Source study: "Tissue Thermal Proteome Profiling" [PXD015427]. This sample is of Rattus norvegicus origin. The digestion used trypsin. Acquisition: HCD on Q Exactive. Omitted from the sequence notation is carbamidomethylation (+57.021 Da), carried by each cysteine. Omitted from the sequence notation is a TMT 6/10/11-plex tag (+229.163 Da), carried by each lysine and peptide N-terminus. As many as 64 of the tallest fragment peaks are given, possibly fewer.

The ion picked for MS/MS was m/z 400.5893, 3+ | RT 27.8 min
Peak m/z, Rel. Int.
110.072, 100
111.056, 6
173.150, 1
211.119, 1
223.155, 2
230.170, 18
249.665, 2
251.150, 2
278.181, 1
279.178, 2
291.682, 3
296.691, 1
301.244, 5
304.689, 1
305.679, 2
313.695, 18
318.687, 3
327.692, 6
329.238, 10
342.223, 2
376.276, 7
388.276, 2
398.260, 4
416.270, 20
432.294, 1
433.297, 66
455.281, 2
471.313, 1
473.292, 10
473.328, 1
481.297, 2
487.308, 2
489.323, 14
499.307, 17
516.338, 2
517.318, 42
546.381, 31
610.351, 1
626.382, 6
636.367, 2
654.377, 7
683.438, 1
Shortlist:
1. VSTHLGK - 0.99
PTMs: only the fixed ones
Elemental formula: C48[13C]8H96N12[15N]2O14
Calculated mass: 1198.7440 Da
Error: +1.8 ppm
Explained intensity: 86%
Backbone bonds with an ion: 6 of 6
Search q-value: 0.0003
From protein: RGD1563224 protein (Tmem65, A1L1L9)
Location: 224-230
Taxon: Rattus norvegicus
Order not fixed by the main ion series: none
Peak assignments: 376.276 -> y1 | 433.297 -> y2 | 546.381 -> y3 | 683.438 -> y4 | 342.223 -> y4²⁺ | 329.238 -> b1 | 416.270 -> b2 | 517.318 -> b3 | 654.377 -> b4 | 327.692 -> b4²⁺ | 398.260 -> b2-H2O | 499.307 -> b3-H2O | 636.367 -> b4-H2O | 318.687 -> b4-H2O²⁺ | 301.244 -> a1 | 388.276 -> a2 | 489.323 -> a3 | 626.382 -> a4 | 223.155 -> int. HL-CO | 251.150 -> int. HL | 110.072 -> Imm-H | 230.170 -> tag ion